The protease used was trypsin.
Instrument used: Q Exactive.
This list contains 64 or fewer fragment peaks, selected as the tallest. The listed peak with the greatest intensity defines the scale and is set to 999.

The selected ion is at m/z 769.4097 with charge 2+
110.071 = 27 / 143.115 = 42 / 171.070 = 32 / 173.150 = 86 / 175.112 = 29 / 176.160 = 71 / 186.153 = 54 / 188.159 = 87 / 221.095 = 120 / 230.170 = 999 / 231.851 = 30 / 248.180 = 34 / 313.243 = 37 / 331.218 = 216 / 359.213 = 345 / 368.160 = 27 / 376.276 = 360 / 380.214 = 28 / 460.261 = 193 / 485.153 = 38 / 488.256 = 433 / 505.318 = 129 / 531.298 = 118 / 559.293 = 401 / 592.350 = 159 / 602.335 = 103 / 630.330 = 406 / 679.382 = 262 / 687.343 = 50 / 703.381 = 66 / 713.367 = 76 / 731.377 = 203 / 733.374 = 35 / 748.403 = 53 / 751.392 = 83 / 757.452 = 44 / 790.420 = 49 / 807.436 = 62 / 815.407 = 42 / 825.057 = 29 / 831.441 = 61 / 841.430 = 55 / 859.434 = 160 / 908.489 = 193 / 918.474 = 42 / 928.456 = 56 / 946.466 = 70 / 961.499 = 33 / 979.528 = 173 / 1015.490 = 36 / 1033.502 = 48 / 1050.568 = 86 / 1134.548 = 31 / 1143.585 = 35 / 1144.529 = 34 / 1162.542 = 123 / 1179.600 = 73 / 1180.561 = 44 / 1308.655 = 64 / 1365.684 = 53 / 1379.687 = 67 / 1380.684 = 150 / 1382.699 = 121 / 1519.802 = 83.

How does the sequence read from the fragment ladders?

Neutral precursor mass: 1536.805 Da, from m/z 769.4097 at charge 2+.

y ions in order from the C-terminus, measured from water plus a proton (19.018):
y1 376.276: +357.258 = K(+229.16)
y2 505.318: +129.042 = E
y3 592.350: +87.032 = S
y4 679.382: +87.032 = S
y5 807.436: +128.054 = Q
y6 908.489: +101.053 = T
y7 979.528: +71.039 = A
y8 1050.568: +71.040 = A
y9 1179.600: +129.032 = E
End of the y ladder to MH+: 358.21 = E with the terminal +229.16

b ladder, starting at 1.007 for a proton, read from the N-terminus:
b1 359.213: +358.206 = E with the terminal +229.16
b2 488.256: +129.043 = E
b3 559.293: +71.037 = A
b4 630.330: +71.037 = A
b5 731.377: +101.047 = T
b6 859.434: +128.057 = Q
b7 946.466: +87.032 = S
b8 1033.502: +87.036 = S
b9 1162.542: +129.040 = E
Mass difference, last b ion to MH+ minus H2O: 357.26 = K(+229.16)

Match = [+229.1629]-EEAATQSSEK[+229.1629], mass (calc.) = 1536.804 Da.

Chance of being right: 99%
Peak assignments: {"cleaved tag": 230.170, "a1": 331.218, "b1": 359.213, "y1": 376.276, "a2": 460.261, "b2": 488.256, "y2": 505.318, "a3": 531.298, "b3": 559.293, "y3": 592.350, "a4": 602.335, "b4": 630.330, "y4": 679.382, "a5": 703.381, "b5-H2O": 713.367, "b5": 731.377, "y5-NH3": 790.420, "y5": 807.436, "a6": 831.441, "b6-H2O": 841.430, "b6": 859.434, "y6": 908.489, "a7": 918.474, "b7-H2O": 928.456, "b7": 946.466, "y7": 979.528, "b8-H2O": 1015.490, "b8": 1033.502, "y8": 1050.568, "a9": 1134.548, "b9-H2O": 1144.529, "b9": 1162.542, "y9": 1179.600}